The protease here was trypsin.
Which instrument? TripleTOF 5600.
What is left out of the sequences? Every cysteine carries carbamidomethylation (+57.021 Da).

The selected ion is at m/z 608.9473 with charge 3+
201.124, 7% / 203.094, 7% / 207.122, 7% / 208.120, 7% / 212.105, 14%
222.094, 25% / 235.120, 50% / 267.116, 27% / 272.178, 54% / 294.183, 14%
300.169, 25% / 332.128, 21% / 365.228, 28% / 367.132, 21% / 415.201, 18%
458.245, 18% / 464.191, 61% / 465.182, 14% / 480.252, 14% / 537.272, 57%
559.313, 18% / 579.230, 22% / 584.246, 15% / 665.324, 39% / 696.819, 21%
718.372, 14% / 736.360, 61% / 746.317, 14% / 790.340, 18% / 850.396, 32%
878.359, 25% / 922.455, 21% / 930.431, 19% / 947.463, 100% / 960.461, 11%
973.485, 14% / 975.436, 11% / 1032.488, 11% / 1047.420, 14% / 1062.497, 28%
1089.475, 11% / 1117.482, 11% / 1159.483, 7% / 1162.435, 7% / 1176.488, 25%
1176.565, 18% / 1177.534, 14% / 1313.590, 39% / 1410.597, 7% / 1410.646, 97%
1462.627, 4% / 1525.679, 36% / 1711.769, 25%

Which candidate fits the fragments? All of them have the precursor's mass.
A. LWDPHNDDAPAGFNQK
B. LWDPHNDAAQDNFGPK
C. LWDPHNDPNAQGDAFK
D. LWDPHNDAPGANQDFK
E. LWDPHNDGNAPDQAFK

C fits best.

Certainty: secure
Peak labels: y2 at 294.183; y4 at 480.252; y5 at 537.272; y6 at 665.324; y7 at 736.360; y8 at 850.396; y9 at 947.463; y10 at 1062.497; y12 at 1313.590; y13 at 1410.646; y14 at 1525.679; y15 at 1711.769; b2 at 300.169; b3 at 415.201; b8 at 975.436; b9 at 1089.475; y9-NH3 at 930.431; y11-NH3 at 1159.483; y13-H2O^2 at 696.819; b6-NH3 at 746.317; a2 at 272.178; int PN at 212.105; int PH at 235.120; int DPHN at 464.191